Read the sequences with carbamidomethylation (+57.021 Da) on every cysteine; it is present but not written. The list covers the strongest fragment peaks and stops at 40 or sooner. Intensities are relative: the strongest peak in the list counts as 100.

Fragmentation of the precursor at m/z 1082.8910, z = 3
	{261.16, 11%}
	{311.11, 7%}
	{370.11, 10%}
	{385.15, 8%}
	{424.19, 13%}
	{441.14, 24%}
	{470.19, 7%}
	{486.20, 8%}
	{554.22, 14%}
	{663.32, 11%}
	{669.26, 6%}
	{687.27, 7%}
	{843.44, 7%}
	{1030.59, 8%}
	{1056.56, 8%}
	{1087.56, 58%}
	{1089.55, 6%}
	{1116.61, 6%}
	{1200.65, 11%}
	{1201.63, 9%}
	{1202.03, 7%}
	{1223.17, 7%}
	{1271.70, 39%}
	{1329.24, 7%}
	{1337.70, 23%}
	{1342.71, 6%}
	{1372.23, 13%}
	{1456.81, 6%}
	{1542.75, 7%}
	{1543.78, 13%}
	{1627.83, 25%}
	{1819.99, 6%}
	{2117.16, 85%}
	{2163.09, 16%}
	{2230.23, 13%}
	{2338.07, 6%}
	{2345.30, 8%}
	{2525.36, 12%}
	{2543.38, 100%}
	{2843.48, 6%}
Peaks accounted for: 663.32 -> y5; 1087.56 -> y9; 1200.65 -> y10 +L; 1337.70 -> y11 +H; 1819.99 -> y15; 2117.16 -> y18 +PTV; 2230.23 -> y19 +L; 1223.17 -> y21^2 +TN; 1271.70 -> y22^2 +P; 1372.23 -> y24^2 +SN; 2525.36 -> y22-NH3; 385.15 -> b3-H2O; 486.20 -> b4-H2O; 687.27 -> b6-H2O
Interpretation: ESWTSNPTNLPTVLQQIHLPIVDQSICR 0.90
Chemical formula: C142H228N40O45S
Cleavages seen: 10 of 27
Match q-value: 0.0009
Protein's organism: Danio rerio
Observed mass: 3245.651 Da
Order not shown by the fragments: E1-T4, S5-N6, T8-N9, P11-V13, L14-I17, P20-D23, Q24-R28

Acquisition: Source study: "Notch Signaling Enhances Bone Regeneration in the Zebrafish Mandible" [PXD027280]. Material from Danio rerio was analysed. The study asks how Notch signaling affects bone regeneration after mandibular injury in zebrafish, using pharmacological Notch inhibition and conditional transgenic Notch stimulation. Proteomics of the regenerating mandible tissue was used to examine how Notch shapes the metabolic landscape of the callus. Sample conditions: material: regenerating mandible tissue. Protein digestion was performed with trypsin. Instrument = Q Exactive HF. Multiply charged fragments may be listed at their singly charged m/z, since the data were charge-deconvoluted.